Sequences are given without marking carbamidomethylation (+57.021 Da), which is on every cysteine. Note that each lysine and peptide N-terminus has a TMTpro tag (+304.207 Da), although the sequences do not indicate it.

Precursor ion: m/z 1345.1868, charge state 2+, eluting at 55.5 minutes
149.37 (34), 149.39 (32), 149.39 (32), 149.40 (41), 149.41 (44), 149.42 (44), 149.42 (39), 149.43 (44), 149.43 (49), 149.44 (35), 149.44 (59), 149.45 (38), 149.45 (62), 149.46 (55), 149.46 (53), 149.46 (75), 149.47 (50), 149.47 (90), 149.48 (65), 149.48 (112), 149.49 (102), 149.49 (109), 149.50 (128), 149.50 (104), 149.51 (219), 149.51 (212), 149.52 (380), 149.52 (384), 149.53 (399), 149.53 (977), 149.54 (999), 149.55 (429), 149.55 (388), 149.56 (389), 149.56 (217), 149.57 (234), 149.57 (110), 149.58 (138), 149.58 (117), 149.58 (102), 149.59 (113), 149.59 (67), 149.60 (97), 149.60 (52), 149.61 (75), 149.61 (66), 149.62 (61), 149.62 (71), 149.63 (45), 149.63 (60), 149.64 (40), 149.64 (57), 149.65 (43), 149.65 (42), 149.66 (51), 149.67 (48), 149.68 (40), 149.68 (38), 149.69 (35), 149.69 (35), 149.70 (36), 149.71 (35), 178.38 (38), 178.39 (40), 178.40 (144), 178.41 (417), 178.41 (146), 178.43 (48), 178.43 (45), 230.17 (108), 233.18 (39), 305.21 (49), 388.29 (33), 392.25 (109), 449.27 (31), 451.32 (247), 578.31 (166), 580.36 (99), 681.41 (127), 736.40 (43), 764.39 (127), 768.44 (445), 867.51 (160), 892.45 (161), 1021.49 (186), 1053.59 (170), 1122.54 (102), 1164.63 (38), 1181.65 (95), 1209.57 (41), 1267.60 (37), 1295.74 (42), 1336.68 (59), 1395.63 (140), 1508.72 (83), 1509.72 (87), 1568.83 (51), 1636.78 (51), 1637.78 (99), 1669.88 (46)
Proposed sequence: SGEWQETSGEIQWVSTEK
P(correct): 99%
Mods: only the fixed ones
Molecular formula: C106[13C]14H183N25[15N]4O40
Precursor mass error: +2.3 ppm
Share of listed intensity explained: 23%
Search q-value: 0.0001
Protein: Wings apart-like protein homolog (WAPL, Q7Z5K2)
Protein's organism: Homo sapiens
Order taken from the database: G9-E10
Assigned peaks:
768.44 y4+
451.32 y1+
1021.49 b6+
1053.59 y6+
578.31 b3+
892.45 b5+
867.51 y5+
1395.63 b10+
681.41 y3+
764.39 b4+
392.25 b1+
1122.54 b7+
580.36 y2+
1637.78 b12+ 13C
1181.65 y7+
1509.72 b11+ 13C
1508.72 b11+
1336.68 parent-NH3++
1636.78 b12+
305.21 whole tag
736.40 a4+
1209.57 b8+
1164.63 y7-NH3+
449.27 b2+

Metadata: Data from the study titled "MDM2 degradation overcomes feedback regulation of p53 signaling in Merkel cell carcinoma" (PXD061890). The material is from Homo sapiens. The proteins underwent trypsin digestion. Spectra from Orbitrap Fusion Lumos, fragmentation method HCD.